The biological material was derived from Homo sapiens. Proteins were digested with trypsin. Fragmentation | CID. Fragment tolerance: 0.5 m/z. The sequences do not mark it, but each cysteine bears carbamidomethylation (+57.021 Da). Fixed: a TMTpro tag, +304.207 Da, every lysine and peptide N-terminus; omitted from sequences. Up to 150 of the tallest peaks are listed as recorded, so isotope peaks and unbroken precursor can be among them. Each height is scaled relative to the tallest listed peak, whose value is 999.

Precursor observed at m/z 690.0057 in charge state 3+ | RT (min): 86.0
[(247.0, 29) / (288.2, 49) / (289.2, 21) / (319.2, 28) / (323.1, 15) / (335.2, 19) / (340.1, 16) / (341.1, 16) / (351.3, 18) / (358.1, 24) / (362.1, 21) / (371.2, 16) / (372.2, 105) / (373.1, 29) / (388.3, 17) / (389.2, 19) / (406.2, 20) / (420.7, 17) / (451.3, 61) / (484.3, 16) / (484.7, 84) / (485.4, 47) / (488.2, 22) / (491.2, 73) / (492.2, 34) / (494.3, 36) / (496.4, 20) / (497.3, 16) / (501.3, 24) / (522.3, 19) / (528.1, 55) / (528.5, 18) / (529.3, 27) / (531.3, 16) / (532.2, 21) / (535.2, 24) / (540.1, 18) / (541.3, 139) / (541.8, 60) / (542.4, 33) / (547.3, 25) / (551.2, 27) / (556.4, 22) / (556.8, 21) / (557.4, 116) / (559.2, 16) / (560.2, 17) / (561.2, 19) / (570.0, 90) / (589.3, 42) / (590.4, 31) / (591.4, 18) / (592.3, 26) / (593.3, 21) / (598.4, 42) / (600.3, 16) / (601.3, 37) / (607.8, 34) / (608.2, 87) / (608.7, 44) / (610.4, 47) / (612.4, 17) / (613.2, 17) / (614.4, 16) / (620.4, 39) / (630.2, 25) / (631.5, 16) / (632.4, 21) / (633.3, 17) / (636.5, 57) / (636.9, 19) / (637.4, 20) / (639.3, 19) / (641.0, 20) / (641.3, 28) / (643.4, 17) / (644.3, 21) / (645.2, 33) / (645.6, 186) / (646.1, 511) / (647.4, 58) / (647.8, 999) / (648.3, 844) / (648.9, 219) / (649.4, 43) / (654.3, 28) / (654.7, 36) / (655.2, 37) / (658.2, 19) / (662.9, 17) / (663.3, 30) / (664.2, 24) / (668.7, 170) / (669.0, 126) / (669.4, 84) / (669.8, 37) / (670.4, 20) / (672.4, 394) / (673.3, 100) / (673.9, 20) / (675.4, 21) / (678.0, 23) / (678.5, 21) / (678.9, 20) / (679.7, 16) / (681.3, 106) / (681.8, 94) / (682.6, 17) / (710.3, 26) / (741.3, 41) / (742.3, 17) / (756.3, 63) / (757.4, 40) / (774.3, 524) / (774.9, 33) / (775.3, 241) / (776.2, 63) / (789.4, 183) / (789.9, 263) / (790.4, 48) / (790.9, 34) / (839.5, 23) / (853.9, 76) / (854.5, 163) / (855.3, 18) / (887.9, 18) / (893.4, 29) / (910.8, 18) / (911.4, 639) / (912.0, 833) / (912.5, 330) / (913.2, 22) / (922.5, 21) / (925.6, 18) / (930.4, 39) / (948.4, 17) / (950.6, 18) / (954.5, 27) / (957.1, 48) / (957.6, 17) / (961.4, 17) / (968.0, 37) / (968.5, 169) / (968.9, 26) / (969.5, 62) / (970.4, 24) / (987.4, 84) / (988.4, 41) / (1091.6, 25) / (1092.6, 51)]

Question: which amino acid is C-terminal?
Aspartate (D)

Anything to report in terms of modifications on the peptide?
No modification to report.

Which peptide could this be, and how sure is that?
EIYEELGRPGEEDLD (99%)

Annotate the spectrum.
b8++: 647.8
b13++: 911.4
y7: 774.3
b11++: 789.9
b5: 968.5
b6++: 541.3
b7++: 570.0
y9: 987.4
y4: 491.2
y9 13C: 988.4
y8: 930.4
b3: 710.3
b2: 547.3
b4: 839.5
y3: 362.1